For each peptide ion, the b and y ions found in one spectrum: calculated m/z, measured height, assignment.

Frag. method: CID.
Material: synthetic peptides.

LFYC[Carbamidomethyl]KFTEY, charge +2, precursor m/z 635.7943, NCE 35
182.0812(4) y(1)
261.1598(27) b(2)
311.1237(11) y(2)
356.6780(2) b(5)^2
412.1714(4) y(3)
424.2231(26) b(3)
480.7360(2) b(7)^2
505.7180(50) y(7)^2
545.2573(34) b(8)^2
559.2399(5) y(4)
579.2523(14) y(8)^2
584.2537(9) b(4)
687.3348(13) y(5)
712.3487(5) b(5)
847.3655(28) y(6)
859.4171(12) b(6)
960.4648(23) b(7)
1010.4288(100) y(7)
1089.5073(38) b(8)
1157.4972(4) y(8)

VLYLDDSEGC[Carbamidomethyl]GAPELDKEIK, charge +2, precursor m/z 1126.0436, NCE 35
376.2231(5) b(3)
389.2395(3) y(3)
489.3072(3) b(4)
517.3344(17) y(4)
604.3341(5) b(5)
630.3187(2) y(11)^2
632.3614(11) y(5)
658.8294(4) y(12)^2
719.3610(9) b(6)
723.3506(3) y(13)^2
745.4454(15) y(6)
766.8667(5) y(14)^2
806.3931(4) b(7)
824.3802(20) y(15)^2
874.4880(4) y(7)
881.8936(7) y(16)^2
935.4357(10) b(8)
938.4357(26) y(17)^2
971.5408(100) y(8)
992.4571(4) b(9)
996.4488(4) b(18)^2
1019.9673(18) y(18)^2
1042.5779(9) y(9)
1052.9908(3) b(19)^2
1076.5094(9) y(19)^2
1099.5994(30) y(10)
1152.4878(5) b(10)
1209.5093(4) b(11)
1259.6300(14) y(11)
1280.5464(27) b(12)
1316.6515(54) y(12)
1445.6941(10) y(13)
1506.6417(4) b(14)
1532.7261(38) y(14)
1619.7257(2) b(15)
1647.7531(17) y(15)
1734.7527(5) b(16)
1762.7800(10) y(16)
1875.8640(3) y(17)
1991.8903(6) b(18)

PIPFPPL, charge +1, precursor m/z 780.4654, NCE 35
229.1547(5) y(2)
308.1969(2) b(3)
326.2074(100) y(3)
455.2653(7) b(4)
473.2758(1) y(4)
552.3181(7) b(5)
570.3286(73) y(5)
649.3708(1) b(6)
683.4127(3) y(6)